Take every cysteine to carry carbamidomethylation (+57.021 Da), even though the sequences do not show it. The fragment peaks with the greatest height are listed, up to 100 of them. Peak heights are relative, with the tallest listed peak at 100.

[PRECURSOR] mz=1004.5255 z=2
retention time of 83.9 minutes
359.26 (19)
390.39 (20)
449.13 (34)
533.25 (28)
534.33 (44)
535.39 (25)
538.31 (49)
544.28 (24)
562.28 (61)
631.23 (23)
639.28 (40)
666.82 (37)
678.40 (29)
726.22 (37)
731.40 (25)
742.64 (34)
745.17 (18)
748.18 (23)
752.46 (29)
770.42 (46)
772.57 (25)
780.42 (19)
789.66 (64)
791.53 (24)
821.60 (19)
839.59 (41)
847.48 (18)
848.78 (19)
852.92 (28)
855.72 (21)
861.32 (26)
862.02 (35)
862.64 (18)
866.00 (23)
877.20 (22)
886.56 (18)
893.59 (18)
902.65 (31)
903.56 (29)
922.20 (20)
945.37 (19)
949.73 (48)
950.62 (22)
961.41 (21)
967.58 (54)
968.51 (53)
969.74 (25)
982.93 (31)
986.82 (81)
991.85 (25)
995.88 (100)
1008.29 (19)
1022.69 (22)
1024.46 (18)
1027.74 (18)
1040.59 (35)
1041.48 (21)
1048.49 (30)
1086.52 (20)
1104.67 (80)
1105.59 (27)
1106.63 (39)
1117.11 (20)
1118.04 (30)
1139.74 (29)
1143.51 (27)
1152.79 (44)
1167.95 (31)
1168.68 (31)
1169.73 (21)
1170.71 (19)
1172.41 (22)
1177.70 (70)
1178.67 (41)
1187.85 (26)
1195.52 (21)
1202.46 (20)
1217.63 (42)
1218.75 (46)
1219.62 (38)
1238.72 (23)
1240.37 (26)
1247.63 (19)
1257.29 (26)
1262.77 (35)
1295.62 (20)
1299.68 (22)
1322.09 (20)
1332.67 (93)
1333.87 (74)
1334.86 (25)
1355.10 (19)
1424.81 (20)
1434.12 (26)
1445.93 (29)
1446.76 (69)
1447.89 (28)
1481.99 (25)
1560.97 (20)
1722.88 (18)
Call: N(deam)GIYIIDLHQSLTYIDK as its M+1 isotope (0.80) or N(deam)GIYIIDLHQ(deam)SLTYIDK (0.10)
Either deamidation, or the instrument picked a heavier isotope.
From protein: Small ribosomal subunit protein uS2 (rpsB, U1FGR2)
Species: Cutibacterium granulosum
Observed mass: 2007.036 Da (M+1 peak)
Fragment matches (best match): b4 at 449.13 | a5 at 534.33 | y4 at 538.31 | b5-18 at 544.28 | b5 at 562.28 | y5 at 639.28 | y11^2 at 666.82 | y6 at 752.46 | y7 at 839.59 | b8-17 at 886.56 | y8 at 967.58 | b9 at 1040.59 | b9 iso1 at 1041.48 | y9-18 at 1086.52 | y9 at 1104.67 | y9 iso1 at 1105.59 | b10 at 1168.68 | b10 iso1 at 1169.73 | y10 at 1217.63 | y11 at 1332.67 | y11 iso1 at 1333.87

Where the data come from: Derived from Cutibacterium granulosum DSM 20700. Protease used: trypsin. Measured on Orbitrap Fusion Lumos (CID). Fragments were measured at unit resolution, so match them within 0.5 m/z.